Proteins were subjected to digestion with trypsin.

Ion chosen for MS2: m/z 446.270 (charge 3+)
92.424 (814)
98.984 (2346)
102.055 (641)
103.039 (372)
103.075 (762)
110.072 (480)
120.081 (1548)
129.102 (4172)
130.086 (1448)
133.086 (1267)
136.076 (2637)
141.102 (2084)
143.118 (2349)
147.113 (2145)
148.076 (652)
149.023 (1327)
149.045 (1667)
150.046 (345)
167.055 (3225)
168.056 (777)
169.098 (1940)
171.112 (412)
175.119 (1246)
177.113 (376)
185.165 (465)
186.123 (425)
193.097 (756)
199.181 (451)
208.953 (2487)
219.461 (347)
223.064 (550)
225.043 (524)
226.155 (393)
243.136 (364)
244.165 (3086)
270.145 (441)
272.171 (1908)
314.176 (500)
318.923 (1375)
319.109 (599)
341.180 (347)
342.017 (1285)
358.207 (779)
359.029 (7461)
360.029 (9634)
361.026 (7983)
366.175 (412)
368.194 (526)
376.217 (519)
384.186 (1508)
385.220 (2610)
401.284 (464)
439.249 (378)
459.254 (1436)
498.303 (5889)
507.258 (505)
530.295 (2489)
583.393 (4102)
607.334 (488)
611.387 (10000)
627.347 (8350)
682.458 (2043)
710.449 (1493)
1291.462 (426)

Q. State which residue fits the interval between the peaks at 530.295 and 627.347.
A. Gap of 97.052 observed, consistent with residue mass 97.053 for proline (P).

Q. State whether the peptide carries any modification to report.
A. No, nothing to report.

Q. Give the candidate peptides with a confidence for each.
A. RVELLVPATNPK (99%)

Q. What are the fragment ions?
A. y1 147.11; y2 244.17; y3 358.21; y4 459.25; y5 530.30; y6 627.35; y6^2+ 314.18; b3 385.22; b4 498.30; b5 611.39; b6 710.45; y1-H2O 129.10; y1-NH3 130.09; y2-H2O 226.16; y3-NH3 341.18; b2-NH3^2+ 120.08; b3-NH3 368.19; a5 583.39; a6 682.46; internal PAT 270.15; internal PATN 384.19; immonium E 102.06

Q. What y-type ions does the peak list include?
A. y1, y2, y3, y4, y5 and y6.

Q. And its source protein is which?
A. Polyphosphate kinase (ppk, A0A1A9H7R1, Helicobacter pylori), residues 612 to 623.

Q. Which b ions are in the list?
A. b3, b4, b5 and b6.

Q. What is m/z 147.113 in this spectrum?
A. The ion y1 gives the peak at m/z 147.113; it corresponds to the last residue (K), charge 1+.